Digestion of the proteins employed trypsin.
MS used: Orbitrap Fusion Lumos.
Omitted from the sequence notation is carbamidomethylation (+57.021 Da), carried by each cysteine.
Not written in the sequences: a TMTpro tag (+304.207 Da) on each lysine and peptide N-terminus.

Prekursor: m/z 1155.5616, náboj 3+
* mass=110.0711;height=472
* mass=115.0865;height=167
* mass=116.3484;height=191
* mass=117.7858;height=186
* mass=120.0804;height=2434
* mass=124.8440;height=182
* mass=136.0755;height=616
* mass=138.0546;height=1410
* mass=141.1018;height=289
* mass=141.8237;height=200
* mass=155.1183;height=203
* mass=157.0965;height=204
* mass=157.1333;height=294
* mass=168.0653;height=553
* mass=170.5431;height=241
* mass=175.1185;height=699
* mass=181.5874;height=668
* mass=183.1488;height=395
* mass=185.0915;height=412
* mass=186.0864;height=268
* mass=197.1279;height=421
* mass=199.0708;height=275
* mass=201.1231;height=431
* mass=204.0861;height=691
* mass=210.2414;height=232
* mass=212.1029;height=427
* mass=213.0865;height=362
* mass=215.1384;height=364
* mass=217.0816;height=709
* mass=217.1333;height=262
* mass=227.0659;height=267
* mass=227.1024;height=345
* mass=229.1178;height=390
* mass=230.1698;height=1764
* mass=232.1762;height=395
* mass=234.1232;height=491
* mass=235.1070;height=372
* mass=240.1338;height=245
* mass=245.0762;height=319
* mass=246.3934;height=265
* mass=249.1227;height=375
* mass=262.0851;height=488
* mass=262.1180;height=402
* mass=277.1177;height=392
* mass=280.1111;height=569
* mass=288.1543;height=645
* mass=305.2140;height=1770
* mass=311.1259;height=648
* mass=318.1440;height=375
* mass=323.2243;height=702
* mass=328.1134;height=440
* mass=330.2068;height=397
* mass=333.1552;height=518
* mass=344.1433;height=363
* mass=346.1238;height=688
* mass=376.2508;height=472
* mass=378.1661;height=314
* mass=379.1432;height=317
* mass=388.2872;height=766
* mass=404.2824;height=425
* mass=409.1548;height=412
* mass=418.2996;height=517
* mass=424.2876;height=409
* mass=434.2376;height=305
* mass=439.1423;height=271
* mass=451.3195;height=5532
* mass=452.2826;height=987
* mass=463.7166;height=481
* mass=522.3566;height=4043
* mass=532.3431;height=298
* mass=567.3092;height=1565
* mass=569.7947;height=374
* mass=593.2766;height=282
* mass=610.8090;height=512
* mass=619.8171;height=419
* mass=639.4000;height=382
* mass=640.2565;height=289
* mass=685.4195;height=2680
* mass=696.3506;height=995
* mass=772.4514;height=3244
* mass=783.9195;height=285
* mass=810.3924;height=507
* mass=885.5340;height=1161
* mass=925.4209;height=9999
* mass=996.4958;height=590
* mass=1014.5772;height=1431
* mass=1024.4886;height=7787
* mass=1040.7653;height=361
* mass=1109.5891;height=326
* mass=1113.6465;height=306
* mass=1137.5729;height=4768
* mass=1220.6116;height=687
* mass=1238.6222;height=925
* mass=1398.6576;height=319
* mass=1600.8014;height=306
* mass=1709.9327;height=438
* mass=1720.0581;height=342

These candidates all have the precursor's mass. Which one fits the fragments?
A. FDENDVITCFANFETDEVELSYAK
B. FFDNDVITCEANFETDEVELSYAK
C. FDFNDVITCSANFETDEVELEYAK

FDENDVITCFANFETDEVELSYAK, candidate A.

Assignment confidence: 99%
Fragment annotation: 925.42 (b(5)); 1024.49 (b(6)); 451.32 (y(1)); 1137.57 (b(7)); 522.36 (y(2)); 772.45 (y(4)); 685.42 (y(3)); 120.08 (imm(F)); 305.21 (cleaved tag); 567.31 (b(2)); 1014.58 (y(6)); 885.53 (y(5)); 696.35 (b(3)); 452.28 (b(1)); 1238.62 (b(8)); 217.08 (int. TD); 346.12 (int. ETD); 1220.61 (b(8)-H2O); 136.08 (imm(Y)); 996.50 (a(6)); 333.16 (int. FAN); 810.39 (b(4)); 234.12 (int. NF-CO); 262.09 (int. TC); 328.11 (int. ETD-H2O); 201.12 (int. LS); 197.13 (int. IT-H2O); 409.15 (int. TCF); 424.29 (a(1)); 262.12 (int. NF); 277.12 (int. FE); 229.12 (int. EV); 249.12 (int. FE-CO); 235.11 (int. YA); 215.14 (int. IT); 344.14 (int. DEV); 245.08 (int. DE); 1398.66 (b(9)); 379.14 (int. CFA); 378.17 (int. FET); 1113.65 (y(7)); 199.07 (int. TD-H2O); 186.09 (int. AN); 227.07 (int. DE-H2O)